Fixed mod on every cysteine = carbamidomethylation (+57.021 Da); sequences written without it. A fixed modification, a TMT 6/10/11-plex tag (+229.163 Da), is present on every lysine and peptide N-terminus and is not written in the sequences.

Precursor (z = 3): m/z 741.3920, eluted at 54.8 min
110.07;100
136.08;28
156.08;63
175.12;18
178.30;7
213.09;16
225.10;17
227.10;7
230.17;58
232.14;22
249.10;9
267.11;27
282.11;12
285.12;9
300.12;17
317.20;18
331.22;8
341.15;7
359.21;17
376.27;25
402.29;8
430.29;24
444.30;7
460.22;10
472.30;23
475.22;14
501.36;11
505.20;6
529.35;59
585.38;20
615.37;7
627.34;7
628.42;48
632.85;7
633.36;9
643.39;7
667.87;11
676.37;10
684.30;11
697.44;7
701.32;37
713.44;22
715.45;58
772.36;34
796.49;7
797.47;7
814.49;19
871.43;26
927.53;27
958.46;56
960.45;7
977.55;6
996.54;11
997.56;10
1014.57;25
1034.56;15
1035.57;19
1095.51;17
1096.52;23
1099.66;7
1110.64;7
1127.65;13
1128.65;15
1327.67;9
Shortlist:
1) SLVVSPDSIHSVAPENEGR | very high, 99%
Modified residues: only the fixed ones | Elemental formula: C92[13C]4H157N26[15N]O33 | Theoretical neutral mass: 2221.1542 Da | Share of listed intensity explained: 66% | Precursor neutral mass: 2221.154 Da | Residues the ladder does not order: P6-D7, P14-E15, N16-E17
Annotation:
* 175.12 = y1+
* 232.14 = y2+
* 475.22 = y4+
* 701.32 = y6+
* 772.36 = y7+
* 871.43 = y8+
* 958.46 = y9+
* 1095.51 = y10+
* 317.20 = b1+
* 430.29 = b2+
* 529.35 = b3+
* 628.42 = b4+
* 715.45 = b5+
* 927.53 = b7+
* 1014.57 = b8+
* 1127.65 = b9+
* 632.85 = b10++
* 676.37 = b11++
* 684.30 = y6-NH3+
* 402.29 = a2+
* 501.36 = a3+
* 1099.66 = a9+
* 213.09 = PD internal
* 225.10 = HS internal
* 227.10 = PE internal
* 282.11 = SPD-H2O internal
* 300.12 = SPD internal
* 341.15 = PEN internal
* 110.07 = immonium H
* 230.17 = whole tag
* 633.36 = b10++ 13C
* 1096.52 = y10+ 13C
* 1128.65 = b9+ 13C

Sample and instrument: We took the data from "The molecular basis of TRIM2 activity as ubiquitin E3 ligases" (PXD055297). The study covers Homo sapiens and Mus musculus. Conditions of this sample: method: TMT isobaric labelling, high pH reversed-phase fractionation, nanoLC-MS/MS DDA; fraction: fraction 10. For digestion, trypsin was used. The peptide ions were fragmented by HCD.